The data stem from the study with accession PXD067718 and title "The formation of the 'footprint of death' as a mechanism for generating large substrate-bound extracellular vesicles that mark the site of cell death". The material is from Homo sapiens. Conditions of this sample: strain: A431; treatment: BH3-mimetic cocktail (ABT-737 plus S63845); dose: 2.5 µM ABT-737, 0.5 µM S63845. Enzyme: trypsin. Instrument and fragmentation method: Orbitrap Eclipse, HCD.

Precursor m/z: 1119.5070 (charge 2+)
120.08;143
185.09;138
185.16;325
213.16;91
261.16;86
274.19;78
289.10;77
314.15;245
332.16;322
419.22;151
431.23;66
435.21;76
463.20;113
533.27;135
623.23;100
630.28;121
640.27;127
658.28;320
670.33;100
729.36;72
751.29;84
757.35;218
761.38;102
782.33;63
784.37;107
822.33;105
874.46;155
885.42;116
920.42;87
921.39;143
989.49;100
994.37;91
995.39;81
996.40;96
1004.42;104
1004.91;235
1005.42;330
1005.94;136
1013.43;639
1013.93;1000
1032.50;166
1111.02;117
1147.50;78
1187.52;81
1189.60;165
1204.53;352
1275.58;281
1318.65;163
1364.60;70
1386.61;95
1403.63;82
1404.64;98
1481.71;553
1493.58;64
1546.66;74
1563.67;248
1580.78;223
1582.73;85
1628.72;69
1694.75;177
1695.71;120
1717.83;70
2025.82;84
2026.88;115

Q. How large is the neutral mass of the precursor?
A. 2236.999 Da [(m/z − 1.00728) × 2].

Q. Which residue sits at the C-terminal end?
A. Residue: lysine (K).

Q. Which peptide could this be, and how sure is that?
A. VIPSFMC[Carbamidomethyl]QAGDFTNHNGTGGK (99%)

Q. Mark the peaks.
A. 261.16: y3, 419.22: y5, 533.27: y6, 670.33: y7, 784.37: y8, 885.42: y9, 1032.50: y10, 1147.50: y11, 1204.53: y12, 1275.58: y13, 1403.63: y14, 1563.67: y15, 782.33: y15^2+, 921.39: y17^2+, 2025.82: y19, 1013.43: y19^2+, 213.16: b2, 1187.52: y12-NH3, 1386.61: y14-NH3, 1546.66: y15-NH3, 1004.42: y19-H2O^2+, 1004.91: y19-NH3^2+, 185.16: a2, 314.15: PSF-H2O internal, 332.16: PSF internal, 463.20: PSFM internal, 623.23: PSFMC[Carbamidomethyl] internal, 751.29: PSFMC[Carbamidomethyl]Q internal, 120.08: F immonium, 1005.42: y19-NH3^2+ isotope, 1013.93: y19^2+ isotope, 1404.64: y14 isotope
Looks chimeric with: EVYEHVYETVDISSSPEVR/2 at m/z 1119.53, with 274.19: y2, 658.28: b5, 757.35: b6, 761.38: y7, 874.46: y8, 920.42: b7, 989.49: y9, 1318.65: y12, 1364.60: b11, 1481.71: y13, 1580.78: y14, 1717.83: y15